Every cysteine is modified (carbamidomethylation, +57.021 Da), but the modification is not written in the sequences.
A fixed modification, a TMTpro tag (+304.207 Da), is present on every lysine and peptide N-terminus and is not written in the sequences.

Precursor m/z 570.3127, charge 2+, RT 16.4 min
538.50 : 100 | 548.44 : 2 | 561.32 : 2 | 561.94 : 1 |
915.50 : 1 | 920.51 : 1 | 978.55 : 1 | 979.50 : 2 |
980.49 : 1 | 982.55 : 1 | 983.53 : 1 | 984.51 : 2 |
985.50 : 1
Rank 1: ATVM(ox)GNAR
Match confidence: tentative, 60%
Fragment ions: no ion series assigned

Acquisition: Sample: Rattus norvegicus. The sample: material: neurointermediate lobe of pituitary; strain: Sprague Dawley; fraction: 12. Peptides were generated by digestion with trypsin. MS2 spectra: CID, acquired on Orbitrap Fusion Lumos. MS2 resolution: low (0.5 m/z tolerance).